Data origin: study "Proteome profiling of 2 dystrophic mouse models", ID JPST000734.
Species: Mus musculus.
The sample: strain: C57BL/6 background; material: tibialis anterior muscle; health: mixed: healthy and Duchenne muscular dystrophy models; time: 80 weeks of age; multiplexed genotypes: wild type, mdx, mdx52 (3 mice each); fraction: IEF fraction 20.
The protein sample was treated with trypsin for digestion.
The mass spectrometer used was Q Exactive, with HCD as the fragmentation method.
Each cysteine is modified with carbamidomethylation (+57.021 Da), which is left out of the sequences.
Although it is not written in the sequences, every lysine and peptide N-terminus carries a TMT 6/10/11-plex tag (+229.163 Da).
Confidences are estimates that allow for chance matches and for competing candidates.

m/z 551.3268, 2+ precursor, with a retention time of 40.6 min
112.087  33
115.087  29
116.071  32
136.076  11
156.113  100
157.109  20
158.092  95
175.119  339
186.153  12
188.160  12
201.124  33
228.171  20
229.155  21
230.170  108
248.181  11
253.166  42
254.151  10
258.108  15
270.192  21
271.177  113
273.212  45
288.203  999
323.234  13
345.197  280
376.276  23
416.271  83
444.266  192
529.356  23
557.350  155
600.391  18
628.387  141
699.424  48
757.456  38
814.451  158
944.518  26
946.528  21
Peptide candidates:
  DVLAADLR, high
Modified residues: only the fixed ones
Formula: C45[13C]4H85N12[15N]O15
Calculated monoisotopic mass: 1100.6393 Da
Precursor error: -0.2 ppm
Intensity explained: 86%
Protein: Protein mono-ADP-ribosyltransferase PARP16 (Parp16, Q7TMM8)
Position in protein: 16-23
Order not fixed by the main ion series: none
Peak labels:
175.119 → y(1)
288.203 → y(2)
757.456 → y(7)
345.197 → b(1)
444.266 → b(2)
557.350 → b(3)
628.387 → b(4)
699.424 → b(5)
814.451 → b(6)
157.109 → y(1)-18
158.092 → y(1)-17
270.192 → y(2)-18
271.177 → y(2)-17
416.271 → a(2)
529.356 → a(3)
600.391 → a(4)
258.108 → internal AAD
112.087 → immonium R-17
230.170 → whole tag